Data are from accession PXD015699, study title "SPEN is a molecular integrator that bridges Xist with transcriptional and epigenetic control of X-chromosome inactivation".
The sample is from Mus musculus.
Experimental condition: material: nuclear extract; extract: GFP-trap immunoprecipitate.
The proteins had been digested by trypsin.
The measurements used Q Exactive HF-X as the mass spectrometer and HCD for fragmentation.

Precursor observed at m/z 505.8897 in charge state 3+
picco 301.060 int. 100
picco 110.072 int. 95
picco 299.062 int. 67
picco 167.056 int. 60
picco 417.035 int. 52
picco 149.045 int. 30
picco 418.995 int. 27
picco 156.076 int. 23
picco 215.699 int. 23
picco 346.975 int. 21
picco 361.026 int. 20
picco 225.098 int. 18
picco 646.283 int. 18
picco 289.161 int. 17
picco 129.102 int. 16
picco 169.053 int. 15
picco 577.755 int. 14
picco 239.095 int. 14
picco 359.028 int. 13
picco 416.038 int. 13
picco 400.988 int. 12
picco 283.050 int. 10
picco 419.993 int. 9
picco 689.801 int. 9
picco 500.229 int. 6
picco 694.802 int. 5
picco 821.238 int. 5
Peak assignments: imm. H 110.072, b2 225.098, y3 289.161, y12^2+ 577.755, y13^2+ 646.283, y14^2+ 689.801
Peptide call: HSHGDGGNRHGDGGR
Estimated probability: 90%
Modified residues: none | Formula: C57H86N28O22 | Calculated mass: 1514.6471 Da | Share of listed intensity explained: 24% | From protein: ATP-dependent RNA helicase DDX42 (Ddx42, Q810A7) | Location: 820-834